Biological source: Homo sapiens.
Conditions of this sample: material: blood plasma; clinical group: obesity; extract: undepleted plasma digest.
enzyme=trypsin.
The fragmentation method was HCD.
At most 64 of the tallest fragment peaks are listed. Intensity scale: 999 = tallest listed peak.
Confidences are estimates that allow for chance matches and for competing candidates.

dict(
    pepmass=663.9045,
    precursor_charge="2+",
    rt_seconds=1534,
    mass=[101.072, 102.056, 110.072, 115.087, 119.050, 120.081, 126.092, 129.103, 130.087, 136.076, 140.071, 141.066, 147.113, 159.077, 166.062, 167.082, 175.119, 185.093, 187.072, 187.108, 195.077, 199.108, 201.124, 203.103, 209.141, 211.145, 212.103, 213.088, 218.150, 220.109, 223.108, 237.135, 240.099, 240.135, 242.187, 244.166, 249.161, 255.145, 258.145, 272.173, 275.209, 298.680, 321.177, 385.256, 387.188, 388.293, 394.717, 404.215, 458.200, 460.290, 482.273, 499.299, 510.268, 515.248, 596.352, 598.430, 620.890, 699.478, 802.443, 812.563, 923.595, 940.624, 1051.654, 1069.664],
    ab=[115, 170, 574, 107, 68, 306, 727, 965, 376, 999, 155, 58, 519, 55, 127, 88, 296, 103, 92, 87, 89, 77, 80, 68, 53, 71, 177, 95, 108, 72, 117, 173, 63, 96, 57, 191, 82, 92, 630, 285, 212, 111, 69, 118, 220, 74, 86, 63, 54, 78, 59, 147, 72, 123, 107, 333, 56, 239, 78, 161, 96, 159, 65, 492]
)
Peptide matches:
1) [Acetyl]-SKEQLTPLIKK (confidence 0.99)
Modified residues: acetylation on the N-terminus | Monoisotopic mass: 1325.7919 Da | Matched intensity: 42% | Order not fixed by the main ion series: S1-K2, P7-L8
Labelled peaks: 101.072 (immonium Q) | 102.056 (a1+) | 129.103 (y1-H2O+) | 130.087 (y1-NH3+) | 147.113 (y1+) | 240.135 (b2-H2O+) | 258.145 (b2+) | 275.209 (y2+) | 387.188 (b3+) | 388.293 (y3+) | 515.248 (b4+) | 598.430 (y5+) | 699.478 (y6+) | 812.563 (y7+) | 923.595 (y8-NH3+) | 940.624 (y8+) | 1051.654 (y9-H2O+) | 1069.664 (y9+)